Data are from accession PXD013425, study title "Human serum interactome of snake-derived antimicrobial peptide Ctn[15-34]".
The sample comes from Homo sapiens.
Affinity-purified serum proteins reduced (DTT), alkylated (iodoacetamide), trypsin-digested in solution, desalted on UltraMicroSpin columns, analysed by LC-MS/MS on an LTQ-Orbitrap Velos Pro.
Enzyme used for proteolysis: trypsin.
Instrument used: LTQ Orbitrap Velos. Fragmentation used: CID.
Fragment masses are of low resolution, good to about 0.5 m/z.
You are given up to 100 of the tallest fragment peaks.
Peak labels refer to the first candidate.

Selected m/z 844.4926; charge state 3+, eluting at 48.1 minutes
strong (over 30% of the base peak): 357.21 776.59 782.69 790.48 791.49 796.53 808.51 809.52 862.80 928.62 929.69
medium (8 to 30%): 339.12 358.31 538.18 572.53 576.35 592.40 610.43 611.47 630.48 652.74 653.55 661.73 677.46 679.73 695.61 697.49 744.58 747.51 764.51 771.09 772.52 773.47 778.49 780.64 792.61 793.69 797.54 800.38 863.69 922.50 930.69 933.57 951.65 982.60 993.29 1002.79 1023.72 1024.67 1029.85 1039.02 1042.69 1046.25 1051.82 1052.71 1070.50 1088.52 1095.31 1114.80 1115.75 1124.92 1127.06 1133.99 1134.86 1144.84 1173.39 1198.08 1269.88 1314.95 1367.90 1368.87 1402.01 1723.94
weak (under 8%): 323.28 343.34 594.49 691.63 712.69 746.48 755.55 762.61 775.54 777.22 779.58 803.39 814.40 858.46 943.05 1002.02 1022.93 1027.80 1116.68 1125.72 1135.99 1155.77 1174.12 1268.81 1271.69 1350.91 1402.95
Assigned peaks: y3 +PLK = 357.21; y8 = 928.62; y9 +V = 1027.80; y10 +S = 1114.80; y12 +SL = 1314.95; y13 +S = 1402.01; y16 +PPK = 1723.94; y16++ = 862.80; y21++ = 1133.99; y22++ +Q = 1198.08; b5 = 594.49; b7 +TI = 808.51; b19++ = 1039.02; b20++ +V = 1088.52; b5-H2O = 576.35; b6-H2O = 677.46; b7-H2O = 790.48; b15-H2O++ = 793.69; b19-H2O++ = 1029.85; y3 M+1 = 358.31; b7-H2O M+1 = 791.49; b7 M+1 = 809.52; y8 M+1 = 929.69; y10 M+1 = 1115.75; y13 M+1 = 1402.95
Likeliest peptide: HQQTVTIPPKSSLSVPYVIVPLK (very high)
PTMs: none
Calculated monoisotopic mass: 2530.4523 Da
Precursor mass error: +1.5 ppm
Explained intensity: 42%
Measured neutral mass: 2530.456 Da
Residues the ladder does not order: Q3-V5, T6-I7, P8-K10, S12-L13, P16-I19, P21-K23